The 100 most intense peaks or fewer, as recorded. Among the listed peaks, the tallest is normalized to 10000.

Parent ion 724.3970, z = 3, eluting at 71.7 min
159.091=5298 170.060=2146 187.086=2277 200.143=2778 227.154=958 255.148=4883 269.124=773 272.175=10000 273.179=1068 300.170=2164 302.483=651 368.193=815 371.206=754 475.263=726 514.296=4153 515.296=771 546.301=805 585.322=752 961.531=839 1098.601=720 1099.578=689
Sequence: WIAALTFGNVHGVYKPGNVK
Estimated probability: 0.90
Mods: none
Molecular formula: C103H155N27O25
Theoretical neutral mass: 2170.1687 Da
Precursor mass error: +0.2 ppm
Share of listed intensity explained: 60%
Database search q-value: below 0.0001
Measured neutral mass: 2170.169 Da
Marked peaks:
159.091: imm. W
269.124: internal PGN
272.175: a2
273.179: a2 M+1
300.170: b2
368.193: internal PGNV
371.206: b3
514.296: y5
515.296: y5 M+1
1098.601: y10

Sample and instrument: The sample originates from Microbacterium sp. LEw-1055. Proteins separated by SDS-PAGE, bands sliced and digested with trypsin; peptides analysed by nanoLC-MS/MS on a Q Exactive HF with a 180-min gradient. Experimental condition: strain: Viu22. The protease here was trypsin. The measurements were made on Q Exactive HF.